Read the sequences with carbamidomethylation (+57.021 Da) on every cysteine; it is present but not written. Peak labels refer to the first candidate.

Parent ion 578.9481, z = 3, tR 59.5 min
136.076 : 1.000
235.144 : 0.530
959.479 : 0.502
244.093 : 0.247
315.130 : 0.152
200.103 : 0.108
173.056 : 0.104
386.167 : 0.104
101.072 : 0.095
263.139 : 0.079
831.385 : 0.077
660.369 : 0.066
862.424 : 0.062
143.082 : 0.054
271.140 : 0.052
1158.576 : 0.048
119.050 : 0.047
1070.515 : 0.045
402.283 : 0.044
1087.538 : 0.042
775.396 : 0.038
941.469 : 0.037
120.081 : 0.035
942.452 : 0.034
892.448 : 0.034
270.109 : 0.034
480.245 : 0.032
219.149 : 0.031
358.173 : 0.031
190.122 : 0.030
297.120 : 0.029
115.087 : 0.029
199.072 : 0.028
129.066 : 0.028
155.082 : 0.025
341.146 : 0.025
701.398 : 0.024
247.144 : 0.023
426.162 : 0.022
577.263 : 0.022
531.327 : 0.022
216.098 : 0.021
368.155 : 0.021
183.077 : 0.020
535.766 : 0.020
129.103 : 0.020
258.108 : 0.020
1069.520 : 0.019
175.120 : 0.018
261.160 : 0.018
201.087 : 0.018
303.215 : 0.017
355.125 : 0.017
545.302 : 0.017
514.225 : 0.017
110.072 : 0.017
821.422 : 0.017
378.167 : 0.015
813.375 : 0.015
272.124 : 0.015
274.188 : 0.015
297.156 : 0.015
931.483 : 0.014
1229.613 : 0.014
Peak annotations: 101.072 = immonium Q, 115.087 = AA-CO internal, 129.066 = GA internal, 129.103 = y1-H2O, 136.076 = immonium Y, 143.082 = AA internal, 173.056 = DG internal, 200.103 = AQ internal, 235.144 = a2, 244.093 = DGA internal, 263.139 = b2, 271.140 = AAQ internal, 272.124 = VDG internal, 297.156 = AQP internal, 303.215 = y2, 315.130 = DGAA internal, 378.167 = b3, 402.283 = y3, 480.245 = y8^2, 531.327 = y4, 535.766 = y9-NH3^2, 577.263 = b6, 660.369 = y5, 775.396 = y6, 862.424 = y7, 941.469 = y8-H2O, 942.452 = y8-NH3, 959.479 = y8, 1069.520 = y9-H2O, 1070.515 = y9-NH3, 1087.538 = y9, 1158.576 = y10, 1229.613 = y11
Interpretation: YVDGAAAQPSDEEVRK (secure)
Elemental formula: C73H115N21O28
Calculated monoisotopic mass: 1733.8220 Da
Error: +0.2 ppm
Source protein: Receptor family ligand-binding protein (L490_1548, A0ABR4R950)
Location: 382-397
Species: Bordetella bronchiseptica
Precursor neutral mass: 1733.822 Da
Residues whose order the peaks leave open: Y1-V2, G4-A5, R15-K16

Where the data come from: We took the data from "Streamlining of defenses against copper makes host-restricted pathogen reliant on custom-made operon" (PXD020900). Species: Bordetella bronchiseptica. The sample: material: cells; medium: Stainer-Scholte medium. The digestion used trypsin. The data come from Q Exactive.